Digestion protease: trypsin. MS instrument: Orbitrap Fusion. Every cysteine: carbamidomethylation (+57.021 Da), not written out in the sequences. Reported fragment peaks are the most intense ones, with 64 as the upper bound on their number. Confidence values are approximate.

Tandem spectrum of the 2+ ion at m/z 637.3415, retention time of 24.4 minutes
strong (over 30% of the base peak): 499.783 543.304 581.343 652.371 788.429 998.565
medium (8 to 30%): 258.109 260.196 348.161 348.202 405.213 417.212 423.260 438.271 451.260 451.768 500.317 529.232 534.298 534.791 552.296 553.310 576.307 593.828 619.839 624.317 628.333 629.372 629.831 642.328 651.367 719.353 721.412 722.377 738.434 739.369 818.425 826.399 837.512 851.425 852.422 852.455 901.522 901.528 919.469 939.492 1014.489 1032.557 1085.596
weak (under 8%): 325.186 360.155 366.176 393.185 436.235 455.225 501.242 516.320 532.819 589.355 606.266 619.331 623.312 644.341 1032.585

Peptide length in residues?
Residues: 11.

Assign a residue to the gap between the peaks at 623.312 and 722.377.
Between the peaks lies a gap of 99.065, matching valine (V), for which the residue mass is 99.068.

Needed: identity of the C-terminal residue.
K = lysine.

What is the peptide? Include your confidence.
STSPIHVEYLK
Chance of being right: 99%

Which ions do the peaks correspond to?
* 260.196 = y2 +LK
* 423.260 = y3 +Y
* 552.296 = y4 +E
* 651.367 = y5 +V
* 788.429 = y6 +H
* 901.522 = y7 +I
* 451.260 = y7^2
* 998.565 = y8 +P
* 499.783 = y8^2
* 1085.596 = y9 +S
* 543.304 = y9^2
* 593.828 = y10^2 +T
* 623.312 = b6
* 722.377 = b7 +V
* 851.425 = b8 +E
* 1014.489 = b9 +Y
* 534.298 = y4-18
* 534.791 = y9-17^2
* 258.109 = b3-18
* 417.212 = b8-18^2
* 628.333 = p-18^2
* 348.202 = internal-PIH
* 366.176 = internal-HVE
* 852.422 = b8 iso1